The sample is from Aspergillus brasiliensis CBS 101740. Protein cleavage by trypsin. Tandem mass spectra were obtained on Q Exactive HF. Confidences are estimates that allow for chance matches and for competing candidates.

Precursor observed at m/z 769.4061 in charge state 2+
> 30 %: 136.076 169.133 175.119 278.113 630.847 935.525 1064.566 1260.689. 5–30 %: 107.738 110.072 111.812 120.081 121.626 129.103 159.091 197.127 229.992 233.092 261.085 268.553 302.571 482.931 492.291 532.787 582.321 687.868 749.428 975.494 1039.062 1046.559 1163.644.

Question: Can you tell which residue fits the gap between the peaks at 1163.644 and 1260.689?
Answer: A difference of 97.045 is observed; it matches proline (P), residue mass 97.053.

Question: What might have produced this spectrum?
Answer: YNPVESVEKFVAR - 99%

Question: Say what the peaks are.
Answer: F immonium at 120.081 | Y immonium at 136.076 | int. PV-28 at 169.133 | y(1) at 175.119 | int. PV at 197.127 | b(2)-17 at 261.085 | b(2) at 278.113 | y(4) at 492.291 | y(9)(2+) at 532.787 | y(10)(2+) at 582.321 | y(11)(2+) at 630.847 | y(12)(2+) at 687.868 | y(6) at 749.428 | y(8) at 935.525 | y(9)-18 at 1046.559 | y(9) at 1064.566 | y(10) at 1163.644 | y(11) at 1260.689